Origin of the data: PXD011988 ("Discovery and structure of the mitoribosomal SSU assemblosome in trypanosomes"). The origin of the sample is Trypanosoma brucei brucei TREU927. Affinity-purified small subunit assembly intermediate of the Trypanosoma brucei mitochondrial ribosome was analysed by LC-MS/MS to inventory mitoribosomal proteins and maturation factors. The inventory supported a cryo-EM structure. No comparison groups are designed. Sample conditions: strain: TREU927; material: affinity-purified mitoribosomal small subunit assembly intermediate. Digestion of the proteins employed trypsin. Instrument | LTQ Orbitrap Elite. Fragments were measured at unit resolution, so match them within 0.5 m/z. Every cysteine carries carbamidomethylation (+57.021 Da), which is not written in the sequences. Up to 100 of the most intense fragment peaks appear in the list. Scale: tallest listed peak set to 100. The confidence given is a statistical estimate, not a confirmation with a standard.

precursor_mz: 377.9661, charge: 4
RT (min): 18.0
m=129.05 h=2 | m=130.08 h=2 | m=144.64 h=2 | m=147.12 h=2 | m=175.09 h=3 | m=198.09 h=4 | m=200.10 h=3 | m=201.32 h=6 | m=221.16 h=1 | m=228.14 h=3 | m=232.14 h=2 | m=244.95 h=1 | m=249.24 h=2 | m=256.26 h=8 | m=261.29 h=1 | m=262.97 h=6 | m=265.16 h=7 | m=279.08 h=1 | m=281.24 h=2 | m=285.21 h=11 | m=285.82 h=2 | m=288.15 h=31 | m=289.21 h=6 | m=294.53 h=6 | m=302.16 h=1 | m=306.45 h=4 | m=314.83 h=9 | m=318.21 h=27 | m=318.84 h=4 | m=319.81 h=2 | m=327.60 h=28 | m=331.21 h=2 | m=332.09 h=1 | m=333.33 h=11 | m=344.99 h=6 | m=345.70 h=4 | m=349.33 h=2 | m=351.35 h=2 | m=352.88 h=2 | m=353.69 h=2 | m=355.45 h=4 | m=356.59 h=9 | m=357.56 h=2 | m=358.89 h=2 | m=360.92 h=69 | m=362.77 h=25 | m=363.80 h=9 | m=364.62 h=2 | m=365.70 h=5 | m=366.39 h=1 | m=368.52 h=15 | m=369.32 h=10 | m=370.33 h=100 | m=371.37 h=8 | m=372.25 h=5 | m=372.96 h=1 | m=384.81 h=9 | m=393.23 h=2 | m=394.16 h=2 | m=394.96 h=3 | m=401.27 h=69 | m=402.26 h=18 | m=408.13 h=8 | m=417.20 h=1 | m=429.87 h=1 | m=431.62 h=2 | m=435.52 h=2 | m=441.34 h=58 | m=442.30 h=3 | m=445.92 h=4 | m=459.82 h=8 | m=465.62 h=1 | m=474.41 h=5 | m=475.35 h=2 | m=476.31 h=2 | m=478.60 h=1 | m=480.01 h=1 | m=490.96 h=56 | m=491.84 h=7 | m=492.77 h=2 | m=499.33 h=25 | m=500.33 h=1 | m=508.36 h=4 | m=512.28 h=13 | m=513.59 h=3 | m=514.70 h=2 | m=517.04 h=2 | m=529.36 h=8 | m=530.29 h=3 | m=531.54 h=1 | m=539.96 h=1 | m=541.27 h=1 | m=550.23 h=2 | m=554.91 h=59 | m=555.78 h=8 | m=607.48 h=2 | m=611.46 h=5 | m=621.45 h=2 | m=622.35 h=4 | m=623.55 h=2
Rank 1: HHQDHLLVQLIR
Confidence: 98%
PTMs: none; Elemental formula: C67H109N23O17; Calculated monoisotopic mass: 1507.8372 Da; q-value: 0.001; Protein match: Uncharacterized protein (Tb11.02.2250, Q385V2); Residues: 1368-1379; Taxon: Trypanosoma brucei
Fragment ions: 175.09 -> y1, 288.15 -> y2, 314.83 -> y5++, 327.60 -> b8+++, 370.33 -> b9+++, 384.81 -> b6++, 401.27 -> y3, 402.26 -> y3 isotope, 441.34 -> b7++, 490.96 -> b8++, 512.28 -> y4-NH3, 529.36 -> y4, 530.29 -> y4 isotope, 554.91 -> b9++